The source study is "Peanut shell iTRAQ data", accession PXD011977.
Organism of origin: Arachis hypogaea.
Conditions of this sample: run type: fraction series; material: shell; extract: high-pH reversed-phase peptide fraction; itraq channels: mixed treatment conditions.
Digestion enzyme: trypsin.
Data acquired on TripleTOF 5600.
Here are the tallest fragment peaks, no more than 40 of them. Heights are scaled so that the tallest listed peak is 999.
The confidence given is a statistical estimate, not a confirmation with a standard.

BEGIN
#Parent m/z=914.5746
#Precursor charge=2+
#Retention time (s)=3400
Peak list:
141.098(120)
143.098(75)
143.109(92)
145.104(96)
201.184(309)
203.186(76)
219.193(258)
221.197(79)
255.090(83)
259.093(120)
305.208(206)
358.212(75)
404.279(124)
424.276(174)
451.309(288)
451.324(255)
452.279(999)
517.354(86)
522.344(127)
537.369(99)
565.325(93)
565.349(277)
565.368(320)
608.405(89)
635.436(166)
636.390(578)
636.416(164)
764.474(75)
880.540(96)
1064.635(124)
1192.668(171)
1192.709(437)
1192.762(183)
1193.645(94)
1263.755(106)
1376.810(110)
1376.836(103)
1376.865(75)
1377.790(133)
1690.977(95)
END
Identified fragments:
b1	452.279
b3	636.390
y8	1192.709
b2	565.368
y1	451.324
tag ion	305.208
a1	424.276
y3	635.436
b10	1377.790
y2	522.344
b7	1064.635
y9	1263.755
y10	1376.836
a2	537.369
b5	880.540
a3	608.405
y4	764.474
int PFL	358.212
Proposed peptide: (+304.21)-FIAPFLAELAK(+304.21)
Est. probability: 0.99
Modifications: an iTRAQ 8-plex tag on the N-terminus and an iTRAQ 8-plex tag on K11
Calculated monoisotopic mass: 1827.1120 Da
Precursor error: +12.4 ppm
Matched intensity: 58%
Order not shown by the fragments: P4-F5, L6-A7